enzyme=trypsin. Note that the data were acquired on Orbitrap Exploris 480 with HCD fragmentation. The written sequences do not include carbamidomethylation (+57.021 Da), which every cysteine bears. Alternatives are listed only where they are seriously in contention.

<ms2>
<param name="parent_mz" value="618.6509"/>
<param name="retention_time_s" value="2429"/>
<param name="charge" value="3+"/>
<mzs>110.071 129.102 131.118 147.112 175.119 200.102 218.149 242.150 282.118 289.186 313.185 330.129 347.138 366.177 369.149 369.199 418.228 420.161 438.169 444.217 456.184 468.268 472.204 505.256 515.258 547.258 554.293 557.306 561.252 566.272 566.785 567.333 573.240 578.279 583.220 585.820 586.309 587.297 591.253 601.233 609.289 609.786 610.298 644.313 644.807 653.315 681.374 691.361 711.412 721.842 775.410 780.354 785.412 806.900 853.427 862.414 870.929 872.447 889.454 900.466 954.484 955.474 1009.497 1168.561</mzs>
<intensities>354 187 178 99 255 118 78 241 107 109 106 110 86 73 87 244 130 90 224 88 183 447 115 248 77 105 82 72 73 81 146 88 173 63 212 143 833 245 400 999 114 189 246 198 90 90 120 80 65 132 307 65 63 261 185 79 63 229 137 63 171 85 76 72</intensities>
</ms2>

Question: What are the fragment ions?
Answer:
175.12 y1+
369.20 y3+
468.27 y4+
567.33 y5+
681.37 y6+
853.43 y8+
954.48 y9+
1168.56 y11+
653.32 y12++
721.84 y13++
806.90 y15++
870.93 y16++
242.15 b2+
313.19 b3+
900.47 b8+
587.30 b11++
644.31 b12++
644.81 y12-NH3++
862.41 y16-NH3++
578.28 b11-H2O++
110.07 imm(H)

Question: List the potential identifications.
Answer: LQAVHHDVTGDNVVGHR
Conf.: almost certain
Next best: none
Probable co-eluting peptide: VEHSEVLGPDR/2 at m/z 619.32, with b3+ 366.18, y4+ 444.22, y5+ 557.31, y7+ 785.41, y8+ 872.45